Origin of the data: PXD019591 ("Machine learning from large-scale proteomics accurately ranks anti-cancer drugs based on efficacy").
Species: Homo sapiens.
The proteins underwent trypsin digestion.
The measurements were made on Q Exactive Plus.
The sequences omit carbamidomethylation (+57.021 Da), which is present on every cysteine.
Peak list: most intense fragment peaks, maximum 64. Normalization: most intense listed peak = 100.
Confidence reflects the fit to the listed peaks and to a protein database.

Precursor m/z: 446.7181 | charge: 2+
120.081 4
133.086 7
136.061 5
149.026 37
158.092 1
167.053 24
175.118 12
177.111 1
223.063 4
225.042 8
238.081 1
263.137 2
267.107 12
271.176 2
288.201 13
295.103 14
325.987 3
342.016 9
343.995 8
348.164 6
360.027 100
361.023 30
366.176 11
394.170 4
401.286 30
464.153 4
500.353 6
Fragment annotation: 158.092 [y1-NH3], 175.118 [y1], 238.081 [b3-H3PO4], 271.176 [y2-NH3], 288.201 [y2], 295.103 [b4-H3PO4], 394.170 [b5-H3PO4], 401.286 [y3], 500.353 [y4]
Matches:
- [-17.0265]-QGS[+79.9663]GVILR | 0.99
Modified residues: cyclisation to pyroglutamate on the N-terminus and phosphorylation on S3
Molecular formula: C35H62N11O14P
Theoretical neutral mass: 891.4215 Da
Precursor mass error: +0.1 ppm
Organism: Homo sapiens
Order not fixed by the main ion series: Q1-G4